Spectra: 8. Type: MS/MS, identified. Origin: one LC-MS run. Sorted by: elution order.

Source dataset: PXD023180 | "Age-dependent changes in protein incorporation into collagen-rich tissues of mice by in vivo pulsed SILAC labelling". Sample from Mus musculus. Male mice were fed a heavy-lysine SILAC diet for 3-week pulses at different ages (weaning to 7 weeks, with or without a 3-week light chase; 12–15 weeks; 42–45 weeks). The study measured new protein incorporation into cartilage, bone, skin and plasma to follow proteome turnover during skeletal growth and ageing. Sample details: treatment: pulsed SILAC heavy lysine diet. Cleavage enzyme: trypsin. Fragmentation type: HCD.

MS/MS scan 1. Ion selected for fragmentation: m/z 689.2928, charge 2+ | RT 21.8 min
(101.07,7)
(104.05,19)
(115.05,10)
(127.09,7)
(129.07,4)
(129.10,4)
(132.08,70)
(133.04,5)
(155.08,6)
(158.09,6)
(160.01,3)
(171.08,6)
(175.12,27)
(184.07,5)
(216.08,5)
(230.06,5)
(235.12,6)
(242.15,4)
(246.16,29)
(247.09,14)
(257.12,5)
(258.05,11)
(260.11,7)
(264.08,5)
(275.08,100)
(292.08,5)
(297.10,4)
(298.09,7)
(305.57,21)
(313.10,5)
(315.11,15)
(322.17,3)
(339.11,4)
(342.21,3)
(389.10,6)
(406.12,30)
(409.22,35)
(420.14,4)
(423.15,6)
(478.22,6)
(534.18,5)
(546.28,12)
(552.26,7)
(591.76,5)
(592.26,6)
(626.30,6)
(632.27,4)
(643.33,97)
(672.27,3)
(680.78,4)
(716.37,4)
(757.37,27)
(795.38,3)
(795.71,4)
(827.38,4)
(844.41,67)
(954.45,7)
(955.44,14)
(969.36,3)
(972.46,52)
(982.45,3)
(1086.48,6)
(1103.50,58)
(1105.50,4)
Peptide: NC[Carbamidomethyl]MQSNPHYAR (prob. 99%)
PTMs: carbamidomethylation on C2 | Error: -0.2 ppm | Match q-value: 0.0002
Identified fragments:
(101.07,7) immonium Q
(104.05,19) immonium M
(115.05,10) unassigned
(127.09,7) unassigned
(129.07,4) unassigned
(129.10,4) unassigned
(132.08,70) unassigned
(133.04,5) immonium C(cam)
(155.08,6) unassigned
(158.09,6) y1-NH3
(160.01,3) unassigned
(171.08,6) unassigned
(175.12,27) y1
(184.07,5) unassigned
(216.08,5) unassigned
(230.06,5) unassigned
(235.12,6) internal PH
(242.15,4) unassigned
(246.16,29) y2
(247.09,14) a2
(257.12,5) unassigned
(258.05,11) b2-NH3
(260.11,7) internal MQ
(264.08,5) internal C[Carbamidomethyl]M-CO
(275.08,100) b2
(292.08,5) internal C[Carbamidomethyl]M
(297.10,4) unassigned
(298.09,7) unassigned
(305.57,21) unassigned
(313.10,5) unassigned
(315.11,15) unassigned
(322.17,3) y5++
(339.11,4) unassigned
(342.21,3) unassigned
(389.10,6) b3-NH3
(406.12,30) b3
(409.22,35) y3
(420.14,4) internal C[Carbamidomethyl]MQ
(423.15,6) unassigned
(478.22,6) y8-NH3++
(534.18,5) b4
(546.28,12) y4
(552.26,7) y9++
(591.76,5) unassigned
(592.26,6) unassigned
(626.30,6) y5-NH3
(632.27,4) y10++
(643.33,97) y5
(672.27,3) unassigned
(680.78,4) parent-NH3++
(716.37,4) unassigned
(757.37,27) y6
(795.38,3) unassigned
(795.71,4) unassigned
(827.38,4) y7-NH3
(844.41,67) y7
(954.45,7) y8-H2O
(955.44,14) y8-NH3
(969.36,3) b8
(972.46,52) y8
(982.45,3) unassigned
(1086.48,6) y9-NH3
(1103.50,58) y9
(1105.50,4) unassigned

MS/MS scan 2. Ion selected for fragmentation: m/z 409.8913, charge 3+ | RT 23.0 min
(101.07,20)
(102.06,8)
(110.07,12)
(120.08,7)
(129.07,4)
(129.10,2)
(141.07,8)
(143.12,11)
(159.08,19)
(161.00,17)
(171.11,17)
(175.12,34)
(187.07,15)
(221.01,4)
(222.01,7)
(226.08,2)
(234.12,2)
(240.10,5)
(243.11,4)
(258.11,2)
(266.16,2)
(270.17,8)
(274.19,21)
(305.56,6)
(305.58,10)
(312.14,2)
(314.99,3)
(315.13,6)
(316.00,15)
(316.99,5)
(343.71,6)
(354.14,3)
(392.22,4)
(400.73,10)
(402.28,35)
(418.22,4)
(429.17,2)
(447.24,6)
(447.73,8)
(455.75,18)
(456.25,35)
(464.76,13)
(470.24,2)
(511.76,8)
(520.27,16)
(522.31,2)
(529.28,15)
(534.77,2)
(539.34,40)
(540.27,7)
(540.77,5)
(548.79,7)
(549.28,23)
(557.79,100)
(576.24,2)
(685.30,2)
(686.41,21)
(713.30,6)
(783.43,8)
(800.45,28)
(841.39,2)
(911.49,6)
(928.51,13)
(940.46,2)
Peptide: LGEQNFHKVR (prob. 99%)
PTMs: none | Error: +0.1 ppm | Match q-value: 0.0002
Identified fragments:
(101.07,20) immonium Q
(102.06,8) immonium E
(110.07,12) immonium H
(120.08,7) immonium F
(129.07,4) unassigned
(129.10,2) unassigned
(141.07,8) unassigned
(143.12,11) a2
(159.08,19) internal GE-CO
(161.00,17) unassigned
(171.11,17) b2
(175.12,34) y1
(187.07,15) internal GE
(221.01,4) unassigned
(222.01,7) unassigned
(226.08,2) unassigned
(234.12,2) unassigned
(240.10,5) internal EQ-H2O
(243.11,4) internal QN
(258.11,2) internal EQ
(266.16,2) internal HK
(270.17,8) y4++
(274.19,21) y2
(305.56,6) unassigned
(305.58,10) unassigned
(312.14,2) unassigned
(314.99,3) unassigned
(315.13,6) internal GEQ
(316.00,15) unassigned
(316.99,5) unassigned
(343.71,6) y5++
(354.14,3) unassigned
(392.22,4) y6-NH3++
(400.73,10) y6++
(402.28,35) y3
(418.22,4) unassigned
(429.17,2) internal GEQN
(447.24,6) unassigned
(447.73,8) unassigned
(455.75,18) unassigned
(456.25,35) y7-NH3++
(464.76,13) y7++
(470.24,2) unassigned
(511.76,8) unassigned
(520.27,16) y8-H2O++
(522.31,2) y4-NH3
(529.28,15) y8++
(534.77,2) unassigned
(539.34,40) y4
(540.27,7) unassigned
(540.77,5) unassigned
(548.79,7) y9-H2O++
(549.28,23) y9-NH3++
(557.79,100) y9++
(576.24,2) unassigned
(685.30,2) unassigned
(686.41,21) y5
(713.30,6) unassigned
(783.43,8) y6-NH3
(800.45,28) y6
(841.39,2) unassigned
(911.49,6) y7-NH3
(928.51,13) y7
(940.46,2) unassigned

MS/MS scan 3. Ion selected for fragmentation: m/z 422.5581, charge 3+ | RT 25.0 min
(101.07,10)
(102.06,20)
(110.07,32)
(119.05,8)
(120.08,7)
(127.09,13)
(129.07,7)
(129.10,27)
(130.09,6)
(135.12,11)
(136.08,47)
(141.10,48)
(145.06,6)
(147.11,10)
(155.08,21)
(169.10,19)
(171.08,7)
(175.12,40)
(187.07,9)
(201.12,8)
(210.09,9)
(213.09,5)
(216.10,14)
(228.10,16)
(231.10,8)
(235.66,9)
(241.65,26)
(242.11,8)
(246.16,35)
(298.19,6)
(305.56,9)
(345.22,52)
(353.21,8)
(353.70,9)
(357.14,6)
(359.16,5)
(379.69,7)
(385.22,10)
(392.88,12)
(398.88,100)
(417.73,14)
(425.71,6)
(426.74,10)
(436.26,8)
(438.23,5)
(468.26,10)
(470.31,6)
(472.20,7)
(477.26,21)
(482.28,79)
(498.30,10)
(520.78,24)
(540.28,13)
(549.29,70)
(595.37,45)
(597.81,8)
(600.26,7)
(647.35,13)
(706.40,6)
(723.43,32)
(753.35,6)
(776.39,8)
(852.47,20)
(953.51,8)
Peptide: APGSTEQLHVAR (prob. 99%)
PTMs: none | Error: +0.1 ppm | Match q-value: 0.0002
Identified fragments:
(101.07,10) immonium Q
(102.06,20) immonium E
(110.07,32) immonium H
(119.05,8) unassigned
(120.08,7) unassigned
(127.09,13) internal PG-CO
(129.07,7) unassigned
(129.10,27) unassigned
(130.09,6) unassigned
(135.12,11) unassigned
(136.08,47) unassigned
(141.10,48) a2
(145.06,6) internal GS
(147.11,10) unassigned
(155.08,21) internal PG
(169.10,19) b2
(171.08,7) unassigned
(175.12,40) y1
(187.07,9) unassigned
(201.12,8) unassigned
(210.09,9) unassigned
(213.09,5) internal TE-H2O
(216.10,14) unassigned
(228.10,16) unassigned
(231.10,8) internal TE
(235.66,9) unassigned
(241.65,26) y4++
(242.11,8) internal PGS
(246.16,35) y2
(298.19,6) y5++
(305.56,9) unassigned
(345.22,52) y3
(353.21,8) unassigned
(353.70,9) y6-NH3++
(357.14,6) unassigned
(359.16,5) internal TEQ
(379.69,7) unassigned
(385.22,10) unassigned
(392.88,12) unassigned
(398.88,100) y11+++
(417.73,14) y7-H2O++
(425.71,6) unassigned
(426.74,10) y7++
(436.26,8) unassigned
(438.23,5) unassigned
(468.26,10) y8-H2O++
(470.31,6) unassigned
(472.20,7) internal PGSTE
(477.26,21) y8++
(482.28,79) y4
(498.30,10) unassigned
(520.78,24) y9++
(540.28,13) y10-H2O++
(549.29,70) y10++
(595.37,45) y5
(597.81,8) y11++
(600.26,7) internal PGSTEQ
(647.35,13) unassigned
(706.40,6) y6-NH3
(723.43,32) y6
(753.35,6) unassigned
(776.39,8) unassigned
(852.47,20) y7
(953.51,8) y8
Probable co-eluting peptide: VRELEGEVESEQKR (4+), giving 385.22 b3, 498.30 b4, 647.35 y5, 776.39 y6

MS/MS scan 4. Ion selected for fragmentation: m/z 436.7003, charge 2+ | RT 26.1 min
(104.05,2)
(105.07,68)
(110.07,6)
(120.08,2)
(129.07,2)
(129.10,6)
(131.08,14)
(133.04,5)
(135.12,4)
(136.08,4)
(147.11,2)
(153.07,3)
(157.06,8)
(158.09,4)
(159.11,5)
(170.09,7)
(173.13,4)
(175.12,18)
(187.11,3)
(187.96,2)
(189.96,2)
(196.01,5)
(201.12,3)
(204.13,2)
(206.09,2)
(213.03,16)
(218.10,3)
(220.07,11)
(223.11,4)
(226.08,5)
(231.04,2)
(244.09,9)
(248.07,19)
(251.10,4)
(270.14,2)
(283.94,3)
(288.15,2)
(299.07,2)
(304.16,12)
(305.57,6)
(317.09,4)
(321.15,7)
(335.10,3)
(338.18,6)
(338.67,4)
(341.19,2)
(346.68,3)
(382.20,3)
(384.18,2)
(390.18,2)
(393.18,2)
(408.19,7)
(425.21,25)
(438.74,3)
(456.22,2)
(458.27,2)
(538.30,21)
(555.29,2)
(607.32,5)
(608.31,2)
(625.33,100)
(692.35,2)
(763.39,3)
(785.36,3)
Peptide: SC[Carbamidomethyl]SLSYR (prob. 99%)
PTMs: carbamidomethylation on C2 | Error: +0.3 ppm | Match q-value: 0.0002
Identified fragments:
(104.05,2) unassigned
(105.07,68) unassigned
(110.07,6) unassigned
(120.08,2) unassigned
(129.07,2) unassigned
(129.10,6) unassigned
(131.08,14) unassigned
(133.04,5) immonium C(cam)
(135.12,4) unassigned
(136.08,4) immonium Y
(147.11,2) unassigned
(153.07,3) unassigned
(157.06,8) unassigned
(158.09,4) y1-NH3
(159.11,5) unassigned
(170.09,7) unassigned
(173.13,4) internal SL-CO
(175.12,18) y1
(187.11,3) unassigned
(187.96,2) unassigned
(189.96,2) unassigned
(196.01,5) unassigned
(201.12,3) internal SL
(204.13,2) unassigned
(206.09,2) unassigned
(213.03,16) unassigned
(218.10,3) unassigned
(220.07,11) a2
(223.11,4) internal SY-CO
(226.08,5) unassigned
(231.04,2) unassigned
(244.09,9) unassigned
(248.07,19) b2
(251.10,4) internal SY
(270.14,2) internal SLS-H2O
(283.94,3) unassigned
(288.15,2) internal SLS
(299.07,2) unassigned
(304.16,12) y5-H2O++
(305.57,6) unassigned
(317.09,4) b3-H2O
(321.15,7) y2-NH3
(335.10,3) b3
(338.18,6) y2
(338.67,4) unassigned
(341.19,2) unassigned
(346.68,3) unassigned
(382.20,3) unassigned
(384.18,2) y6-H2O++
(390.18,2) unassigned
(393.18,2) y6++
(408.19,7) y3-NH3
(425.21,25) y3
(438.74,3) unassigned
(456.22,2) unassigned
(458.27,2) unassigned
(538.30,21) y4
(555.29,2) unassigned
(607.32,5) y5-H2O
(608.31,2) y5-NH3
(625.33,100) y5
(692.35,2) unassigned
(763.39,3) unassigned
(785.36,3) y6

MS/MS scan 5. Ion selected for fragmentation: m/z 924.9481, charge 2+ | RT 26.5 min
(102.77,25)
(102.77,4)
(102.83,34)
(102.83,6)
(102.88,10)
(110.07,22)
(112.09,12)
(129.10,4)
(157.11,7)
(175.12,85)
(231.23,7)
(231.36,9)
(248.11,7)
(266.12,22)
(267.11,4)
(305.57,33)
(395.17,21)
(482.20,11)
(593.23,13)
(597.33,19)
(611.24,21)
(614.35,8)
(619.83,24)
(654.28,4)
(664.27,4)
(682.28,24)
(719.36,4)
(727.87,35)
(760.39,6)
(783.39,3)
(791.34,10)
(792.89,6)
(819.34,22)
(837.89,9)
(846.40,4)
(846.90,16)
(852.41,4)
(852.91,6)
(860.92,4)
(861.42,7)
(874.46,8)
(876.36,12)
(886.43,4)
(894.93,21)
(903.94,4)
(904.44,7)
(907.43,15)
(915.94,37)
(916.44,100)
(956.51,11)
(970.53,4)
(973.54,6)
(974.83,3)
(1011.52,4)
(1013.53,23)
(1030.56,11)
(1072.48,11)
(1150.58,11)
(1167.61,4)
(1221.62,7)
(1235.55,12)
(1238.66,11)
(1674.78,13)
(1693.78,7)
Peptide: AGHESEAHGPVYPWRR (prob. 99%)
PTMs: none | Error: +0.0 ppm | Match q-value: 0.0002
Identified fragments:
(102.77,25) unassigned
(102.77,4) unassigned
(102.83,34) unassigned
(102.83,6) unassigned
(102.88,10) unassigned
(110.07,22) immonium H
(112.09,12) immonium R-NH3
(129.10,4) unassigned
(157.11,7) y1-H2O
(175.12,85) y1
(231.23,7) unassigned
(231.36,9) unassigned
(248.11,7) b3-H2O
(266.12,22) b3
(267.11,4) internal HE
(305.57,33) unassigned
(395.17,21) b4
(482.20,11) b5
(593.23,13) b6-H2O
(597.33,19) y4-NH3
(611.24,21) b6
(614.35,8) y4
(619.83,24) y10++
(654.28,4) a7
(664.27,4) b7-H2O
(682.28,24) b7
(719.36,4) y12-NH3++
(727.87,35) y12++
(760.39,6) y5-NH3
(783.39,3) y13-H2O++
(791.34,10) a8
(792.89,6) unassigned
(819.34,22) b8
(837.89,9) b15++
(846.40,4) unassigned
(846.90,16) unassigned
(852.41,4) y14-NH3++
(852.91,6) y14-NH3++ iso1
(860.92,4) y14++
(861.42,7) y14++ iso1
(874.46,8) unassigned
(876.36,12) b9
(886.43,4) unassigned
(894.93,21) unassigned
(903.94,4) unassigned
(904.44,7) unassigned
(907.43,15) unassigned
(915.94,37) parent-H2O++
(916.44,100) parent-NH3++
(956.51,11) y7-NH3
(970.53,4) unassigned
(973.54,6) y7
(974.83,3) unassigned
(1011.52,4) unassigned
(1013.53,23) y8-NH3
(1030.56,11) y8
(1072.48,11) b11
(1150.58,11) y9-NH3
(1167.61,4) y9
(1221.62,7) y10-NH3
(1235.55,12) b12
(1238.66,11) y10
(1674.78,13) b15
(1693.78,7) unassigned

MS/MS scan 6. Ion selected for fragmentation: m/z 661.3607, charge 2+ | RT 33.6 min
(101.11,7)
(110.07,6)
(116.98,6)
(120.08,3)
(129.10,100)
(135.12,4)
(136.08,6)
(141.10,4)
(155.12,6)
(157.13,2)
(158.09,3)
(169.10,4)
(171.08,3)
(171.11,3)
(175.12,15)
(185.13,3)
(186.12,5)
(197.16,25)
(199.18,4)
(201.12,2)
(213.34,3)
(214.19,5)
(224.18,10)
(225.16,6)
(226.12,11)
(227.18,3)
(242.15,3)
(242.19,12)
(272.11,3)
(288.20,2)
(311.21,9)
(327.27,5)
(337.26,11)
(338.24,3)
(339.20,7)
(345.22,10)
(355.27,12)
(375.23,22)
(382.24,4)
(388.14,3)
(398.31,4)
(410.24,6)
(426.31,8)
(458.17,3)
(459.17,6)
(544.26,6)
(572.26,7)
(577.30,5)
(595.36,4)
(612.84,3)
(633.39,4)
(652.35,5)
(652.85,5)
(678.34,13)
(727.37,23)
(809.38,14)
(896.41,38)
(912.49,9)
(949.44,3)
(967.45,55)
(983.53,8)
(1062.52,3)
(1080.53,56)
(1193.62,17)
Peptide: KLIASMTSDSLR (prob. 99%)
PTMs: none | Error: -0.2 ppm | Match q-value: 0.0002
Identified fragments:
(101.11,7) a1
(110.07,6) unassigned
(116.98,6) unassigned
(120.08,3) unassigned
(129.10,100) unassigned
(135.12,4) unassigned
(136.08,6) unassigned
(141.10,4) unassigned
(155.12,6) unassigned
(157.13,2) internal IA-CO
(158.09,3) y1-NH3
(169.10,4) unassigned
(171.08,3) unassigned
(171.11,3) unassigned
(175.12,15) y1
(185.13,3) internal IA
(186.12,5) unassigned
(197.16,25) unassigned
(199.18,4) internal LI-CO
(201.12,2) internal SL
(213.34,3) unassigned
(214.19,5) a2
(224.18,10) b2-H2O
(225.16,6) b2-NH3
(226.12,11) unassigned
(227.18,3) internal LI
(242.15,3) unassigned
(242.19,12) b2
(272.11,3) unassigned
(288.20,2) y2
(311.21,9) unassigned
(327.27,5) a3
(337.26,11) b3-H2O
(338.24,3) b3-NH3
(339.20,7) unassigned
(345.22,10) unassigned
(355.27,12) b3
(375.23,22) y3
(382.24,4) unassigned
(388.14,3) unassigned
(398.31,4) a4
(410.24,6) unassigned
(426.31,8) b4
(458.17,3) unassigned
(459.17,6) unassigned
(544.26,6) unassigned
(572.26,7) unassigned
(577.30,5) y5
(595.36,4) unassigned
(612.84,3) unassigned
(633.39,4) unassigned
(652.35,5) parent-H2O++
(652.85,5) parent-H2O++ iso1
(678.34,13) y6
(727.37,23) unassigned
(809.38,14) y7
(896.41,38) y8
(912.49,9) unassigned
(949.44,3) y9-H2O
(967.45,55) y9
(983.53,8) unassigned
(1062.52,3) y10-H2O
(1080.53,56) y10
(1193.62,17) y11

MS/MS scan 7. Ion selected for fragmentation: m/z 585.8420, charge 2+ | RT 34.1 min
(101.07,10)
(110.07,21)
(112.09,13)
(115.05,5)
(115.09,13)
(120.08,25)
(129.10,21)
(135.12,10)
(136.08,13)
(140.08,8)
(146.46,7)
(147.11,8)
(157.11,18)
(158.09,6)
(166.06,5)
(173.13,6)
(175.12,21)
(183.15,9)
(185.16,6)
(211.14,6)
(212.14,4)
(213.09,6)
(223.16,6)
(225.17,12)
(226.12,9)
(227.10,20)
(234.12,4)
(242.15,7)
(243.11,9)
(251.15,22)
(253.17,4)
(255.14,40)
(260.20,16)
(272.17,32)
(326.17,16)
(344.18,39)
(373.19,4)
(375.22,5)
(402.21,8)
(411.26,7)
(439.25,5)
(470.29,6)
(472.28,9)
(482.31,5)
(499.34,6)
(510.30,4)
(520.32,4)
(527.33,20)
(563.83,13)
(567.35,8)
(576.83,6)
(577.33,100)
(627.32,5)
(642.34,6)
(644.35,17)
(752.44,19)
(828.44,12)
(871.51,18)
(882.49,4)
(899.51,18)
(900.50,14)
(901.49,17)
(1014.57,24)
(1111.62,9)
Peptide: RLGTVPQFPR (prob. 99%)
PTMs: none | Error: +2.2 ppm | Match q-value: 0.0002
Identified fragments:
(101.07,10) immonium Q
(110.07,21) unassigned
(112.09,13) immonium R-NH3
(115.05,5) unassigned
(115.09,13) unassigned
(120.08,25) immonium F
(129.10,21) unassigned
(135.12,10) unassigned
(136.08,13) unassigned
(140.08,8) unassigned
(146.46,7) unassigned
(147.11,8) unassigned
(157.11,18) y1-H2O
(158.09,6) y1-NH3
(166.06,5) unassigned
(173.13,6) unassigned
(175.12,21) y1
(183.15,9) unassigned
(185.16,6) unassigned
(211.14,6) unassigned
(212.14,4) unassigned
(213.09,6) unassigned
(223.16,6) unassigned
(225.17,12) unassigned
(226.12,9) internal PQ
(227.10,20) unassigned
(234.12,4) unassigned
(242.15,7) unassigned
(243.11,9) unassigned
(251.15,22) unassigned
(253.17,4) b2-NH3
(255.14,40) y2-NH3
(260.20,16) unassigned
(272.17,32) y2
(326.17,16) unassigned
(344.18,39) unassigned
(373.19,4) internal PQF
(375.22,5) unassigned
(402.21,8) y3-NH3
(411.26,7) unassigned
(439.25,5) unassigned
(470.29,6) unassigned
(472.28,9) unassigned
(482.31,5) unassigned
(499.34,6) a5
(510.30,4) b5-NH3
(520.32,4) unassigned
(527.33,20) b5
(563.83,13) unassigned
(567.35,8) unassigned
(576.83,6) parent-H2O++
(577.33,100) parent-NH3++
(627.32,5) y5-NH3
(642.34,6) unassigned
(644.35,17) y5
(752.44,19) b7
(828.44,12) unassigned
(871.51,18) a8
(882.49,4) b8-NH3
(899.51,18) b8
(900.50,14) unassigned
(901.49,17) y8
(1014.57,24) y9
(1111.62,9) unassigned

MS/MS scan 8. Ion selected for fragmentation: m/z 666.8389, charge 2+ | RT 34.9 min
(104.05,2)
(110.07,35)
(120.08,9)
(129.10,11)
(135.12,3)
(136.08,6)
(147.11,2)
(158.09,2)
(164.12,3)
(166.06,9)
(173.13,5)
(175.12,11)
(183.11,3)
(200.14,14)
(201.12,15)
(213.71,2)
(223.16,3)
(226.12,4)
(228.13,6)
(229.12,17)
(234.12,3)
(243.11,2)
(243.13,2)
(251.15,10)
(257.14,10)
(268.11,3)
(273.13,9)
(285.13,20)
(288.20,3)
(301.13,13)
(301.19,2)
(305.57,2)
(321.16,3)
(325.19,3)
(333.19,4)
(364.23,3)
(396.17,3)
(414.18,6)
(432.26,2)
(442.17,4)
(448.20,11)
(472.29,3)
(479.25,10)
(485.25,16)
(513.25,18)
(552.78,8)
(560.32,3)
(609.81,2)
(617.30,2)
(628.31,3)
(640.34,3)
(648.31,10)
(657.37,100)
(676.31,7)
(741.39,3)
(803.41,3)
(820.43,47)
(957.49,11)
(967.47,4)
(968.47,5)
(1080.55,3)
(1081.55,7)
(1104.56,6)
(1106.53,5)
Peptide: VEFHYPQVASR (prob. 99%)
PTMs: none | Error: +0.8 ppm | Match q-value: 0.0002
Identified fragments:
(104.05,2) unassigned
(110.07,35) immonium H
(120.08,9) immonium F
(129.10,11) unassigned
(135.12,3) unassigned
(136.08,6) immonium Y
(147.11,2) unassigned
(158.09,2) y1-NH3
(164.12,3) unassigned
(166.06,9) unassigned
(173.13,5) unassigned
(175.12,11) y1
(183.11,3) unassigned
(200.14,14) internal QV-CO
(201.12,15) a2
(213.71,2) unassigned
(223.16,3) unassigned
(226.12,4) internal PQ
(228.13,6) internal QV
(229.12,17) b2
(234.12,3) unassigned
(243.11,2) unassigned
(243.13,2) unassigned
(251.15,10) unassigned
(257.14,10) internal FH-CO
(268.11,3) unassigned
(273.13,9) internal HY-CO
(285.13,20) internal FH
(288.20,3) unassigned
(301.13,13) internal HY
(301.19,2) unassigned
(305.57,2) unassigned
(321.16,3) unassigned
(325.19,3) internal PQV
(333.19,4) y3
(364.23,3) unassigned
(396.17,3) internal EFH-H2O
(414.18,6) internal EFH
(432.26,2) y4
(442.17,4) unassigned
(448.20,11) internal FHY
(472.29,3) unassigned
(479.25,10) y8++
(485.25,16) a4
(513.25,18) b4
(552.78,8) y9++
(560.32,3) y5
(609.81,2) unassigned
(617.30,2) y10++
(628.31,3) unassigned
(640.34,3) y6-NH3
(648.31,10) a5
(657.37,100) y6
(676.31,7) b5
(741.39,3) unassigned
(803.41,3) y7-NH3
(820.43,47) y7
(957.49,11) y8
(967.47,4) unassigned
(968.47,5) unassigned
(1080.55,3) unassigned
(1081.55,7) unassigned
(1104.56,6) y9
(1106.53,5) unassigned